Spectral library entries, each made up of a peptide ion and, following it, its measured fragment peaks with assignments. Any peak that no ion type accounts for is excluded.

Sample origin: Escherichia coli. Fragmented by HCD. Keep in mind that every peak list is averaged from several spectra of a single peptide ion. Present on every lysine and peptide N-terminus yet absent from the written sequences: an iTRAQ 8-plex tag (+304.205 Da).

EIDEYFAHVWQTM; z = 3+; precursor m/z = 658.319
110.072/100.00 imm. H
136.077/45.75 imm. Y
150.059/39.92 y1
434.255/30.49 b1
1172.583/24.34 b7
791.412/20.21 b4
104.054/20.14 imm. M
662.368/20.03 b3
251.107/17.47 y2
954.475/15.38 b5
655.325/14.25 b8++
102.056/14.06 imm. E
1101.544/9.95 b6
159.093/8.99 imm. W
356.174/8.62 int FAH
547.339/7.87 b2
101.072/7.18 imm. Q
237.136/6.61 int HV
209.141/6.25 int HV-CO
245.078/6.00 int DE
308.173/5.89 int AHV
209.105/5.81 int AH
229.120/5.11 int ID
704.861/5.11 b9++
181.110/4.74 int AH-CO
305.212/4.25 cleaved tag
763.416/3.63 a4
233.097/3.62 y2-H2O
455.242/3.51 int FAHV
1073.546/2.53 a6
926.479/2.31 a5
Assignment confidence: 99%

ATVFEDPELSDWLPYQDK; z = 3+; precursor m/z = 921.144
159.092/100.00 imm. W
954.521/64.45 y5
967.504/59.18 b6
451.317/29.52 y1
1193.601/25.37 b8
227.103/23.38 int PE
576.364/22.90 b3
233.129/22.12 int PY-CO
1508.751/20.18 b11
376.247/17.11 b1
852.478/15.52 b5
477.764/14.73 y5++
566.344/14.20 y2
694.403/12.33 y3
723.433/11.54 b4
261.124/10.93 int PY
477.299/10.58 b2
305.210/8.34 cleaved tag
136.076/8.01 imm. Y
857.465/7.15 y4
677.378/6.49 y3-NH3
342.130/6.21 int EDP
199.108/5.91 int PE-CO
558.352/5.83 b3-H2O
1067.597/5.61 y6
340.187/5.59 int PEL
542.247/5.39 int PELSD
389.185/5.30 int PYQ
504.212/4.80 int PYQD
1306.678/4.21 b9
459.286/3.93 b2-H2O
274.119/3.72 int DW-CO
302.114/3.24 int DW
102.056/3.02 imm. E
949.492/2.79 b6-H2O
Assignment confidence: 99%